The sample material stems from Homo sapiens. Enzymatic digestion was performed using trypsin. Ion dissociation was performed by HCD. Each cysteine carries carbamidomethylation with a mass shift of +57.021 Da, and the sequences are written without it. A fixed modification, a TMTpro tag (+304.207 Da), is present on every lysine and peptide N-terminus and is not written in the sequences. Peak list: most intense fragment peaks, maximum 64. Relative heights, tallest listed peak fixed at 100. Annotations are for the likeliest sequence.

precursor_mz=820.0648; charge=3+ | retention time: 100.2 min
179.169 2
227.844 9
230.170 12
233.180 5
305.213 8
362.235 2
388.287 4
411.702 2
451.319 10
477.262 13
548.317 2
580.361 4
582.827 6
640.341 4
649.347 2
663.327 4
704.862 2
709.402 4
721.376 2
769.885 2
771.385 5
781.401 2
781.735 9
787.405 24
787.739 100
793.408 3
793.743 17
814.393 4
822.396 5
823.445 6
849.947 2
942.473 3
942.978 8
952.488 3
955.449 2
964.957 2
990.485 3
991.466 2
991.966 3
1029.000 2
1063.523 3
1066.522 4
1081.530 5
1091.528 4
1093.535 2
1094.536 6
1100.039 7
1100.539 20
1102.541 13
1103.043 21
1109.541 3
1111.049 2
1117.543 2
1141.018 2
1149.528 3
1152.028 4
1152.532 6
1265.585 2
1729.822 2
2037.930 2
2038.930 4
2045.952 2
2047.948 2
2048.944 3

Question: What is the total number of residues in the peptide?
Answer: Peptide length = 13 residues.

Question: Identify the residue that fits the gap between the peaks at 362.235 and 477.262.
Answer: Subtraction gives 115.027, which matches the residue mass of aspartate (D) (115.027).

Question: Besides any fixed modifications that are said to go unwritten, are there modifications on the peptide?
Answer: Yes, it is modified: phosphorylation on S6.

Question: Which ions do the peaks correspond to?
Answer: 787.405 is p-H3PO4+++, 477.262 is b2, 451.319 is y1, 305.213 is tag ion, 823.445 is y4, 582.827 is b6-H3PO4++, 1081.530 is y6, 663.327 is b4, 580.361 is y2, 814.393 is p-NH3+++, 640.341 is b7-H3PO4++, 709.402 is y3, 942.473 is y11-H3PO4++, 952.488 is y5, 991.966 is y11++ M+1, 1063.523 is y6-H2O, 955.449 is b12-H3PO4++, 362.235 is b1, 548.317 is b5++, 704.862 is b8-H3PO4++, 1265.585 is y8-H3PO4, 991.466 is y11++

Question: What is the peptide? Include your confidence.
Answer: GDGEKS[Phospho]DEENEEK (very high, 99%)

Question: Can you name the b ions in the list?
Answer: b1, b2, b4 and b5.

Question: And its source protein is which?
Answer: DNA-directed RNA polymerase III subunit RPC7 (POLR3G, O15318), residues 152 to 164.

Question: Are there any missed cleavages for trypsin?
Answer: Yes; the enzyme missed 1, after K5.

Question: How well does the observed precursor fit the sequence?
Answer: Error -0.2 ppm vs. calculated m/z 820.0649.